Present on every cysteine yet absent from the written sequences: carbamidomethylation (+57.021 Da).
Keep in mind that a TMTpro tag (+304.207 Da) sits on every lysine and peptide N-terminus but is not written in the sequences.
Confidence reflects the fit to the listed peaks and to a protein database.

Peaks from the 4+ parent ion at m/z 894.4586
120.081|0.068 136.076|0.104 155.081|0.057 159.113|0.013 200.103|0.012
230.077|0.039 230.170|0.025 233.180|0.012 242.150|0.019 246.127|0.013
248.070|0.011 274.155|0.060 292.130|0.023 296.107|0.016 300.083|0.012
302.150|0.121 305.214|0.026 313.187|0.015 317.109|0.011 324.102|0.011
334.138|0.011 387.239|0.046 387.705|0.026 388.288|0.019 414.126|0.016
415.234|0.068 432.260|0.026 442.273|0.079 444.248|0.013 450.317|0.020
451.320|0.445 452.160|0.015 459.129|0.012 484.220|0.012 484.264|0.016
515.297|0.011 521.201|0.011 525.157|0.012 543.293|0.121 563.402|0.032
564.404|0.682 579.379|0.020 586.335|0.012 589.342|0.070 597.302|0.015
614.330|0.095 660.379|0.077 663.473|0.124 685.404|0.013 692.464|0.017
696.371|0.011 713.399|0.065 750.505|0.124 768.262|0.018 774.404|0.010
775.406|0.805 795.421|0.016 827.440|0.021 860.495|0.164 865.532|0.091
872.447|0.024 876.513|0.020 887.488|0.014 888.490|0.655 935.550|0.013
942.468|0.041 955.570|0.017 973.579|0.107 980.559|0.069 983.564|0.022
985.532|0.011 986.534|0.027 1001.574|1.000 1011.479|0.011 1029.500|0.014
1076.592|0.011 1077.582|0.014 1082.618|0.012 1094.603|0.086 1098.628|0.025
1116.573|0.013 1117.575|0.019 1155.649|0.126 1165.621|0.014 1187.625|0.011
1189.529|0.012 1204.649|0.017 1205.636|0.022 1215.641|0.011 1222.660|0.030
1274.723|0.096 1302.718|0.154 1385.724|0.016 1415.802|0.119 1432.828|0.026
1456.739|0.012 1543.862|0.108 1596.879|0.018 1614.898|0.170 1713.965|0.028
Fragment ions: y(1) +K (451.32), y(2) +L (564.40), y(3) +V (663.47), y(4) +S (750.51), y(5) +D (865.53), y(6) +D (980.56), y(7) +N (1094.60), y(8) +Q (1222.66), y(9) +Y (1385.72), b(1) +H (442.27), b(2) +F (589.34), b(3) +A (660.38), b(4) +D (775.41), b(5) +L (888.49), b(6) +L (1001.57), b(7) +P (1098.63), b(8) +G (1155.65), b(9) +F (1302.72), b(10) +L (1415.80), b(11) +Q (1543.86), b(12) +A (1614.90), b(13) +V (1713.97), y(7)-18 (1076.59), y(7)-17 (1077.58), y(8)-18 (1204.65), y(8)-17 (1205.64), b(6)-18 (983.56), b(12)-18 (1596.88), a(5) (860.50), a(6) (973.58), a(9) (1274.72), internal PG (155.08), internal QA (200.10), internal ND (230.08), internal LQ (242.15), internal SC (248.07), internal YQ (292.13), internal CY-28 (296.11), internal PGF (302.15), internal LQA (313.19), internal NDS (317.11), internal CY (324.10), internal FAD (334.14), internal LPGF (415.23), internal CYQ (452.16), internal YQND (521.20), internal PGFLQ (543.29), internal PGFLQA (614.33), imm. F (120.08), imm. Y (136.08), cleaved tag (305.21)
Call: HFADLLPGFLQAVNDSCYQNDDSVLK
How sure: 99%
Also possible: none
Modified residues: only the fixed ones; Observed mass: 3573.805 Da; Order taken from the database: N14-C17

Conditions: The biological material was derived from Rattus norvegicus. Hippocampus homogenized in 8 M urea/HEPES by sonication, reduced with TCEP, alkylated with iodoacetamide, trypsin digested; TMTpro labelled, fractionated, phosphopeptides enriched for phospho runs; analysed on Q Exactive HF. The sample: material: hippocampus; time: young adult (8 weeks old at start); tmt mix: ethanol gavage and water gavage rats; fraction: 12. Enzyme used for proteolysis: trypsin. The data come from Q Exactive HF.